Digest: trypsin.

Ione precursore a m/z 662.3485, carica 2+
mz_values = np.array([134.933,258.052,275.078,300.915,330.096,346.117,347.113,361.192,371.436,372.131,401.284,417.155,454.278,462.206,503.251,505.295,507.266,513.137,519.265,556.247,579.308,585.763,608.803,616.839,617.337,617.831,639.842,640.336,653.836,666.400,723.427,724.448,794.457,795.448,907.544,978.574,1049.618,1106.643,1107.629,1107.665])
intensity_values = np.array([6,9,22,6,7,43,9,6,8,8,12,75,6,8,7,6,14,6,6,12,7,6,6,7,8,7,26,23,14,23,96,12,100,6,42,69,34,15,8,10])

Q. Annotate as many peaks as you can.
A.
y3 401.28
y5 666.40
y6 723.43
y7 794.46
y8 907.54
y8^2 454.28
y9 978.57
y10 1049.62
y11 1106.64
b2 275.08
b3 346.12
b4 417.16
b9^2 462.21
parent-NH3^2 653.84

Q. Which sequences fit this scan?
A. (+57.02)-C(+57.02)GAALAGHQLIR [90%]

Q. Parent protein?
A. DNA-dependent protein kinase catalytic subunit (PRKDC, P78527), residues 25 to 36.

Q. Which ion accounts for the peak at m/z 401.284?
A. The signal at m/z 401.284 corresponds to y3, namely the last 3 residues (LIR), charge 1+.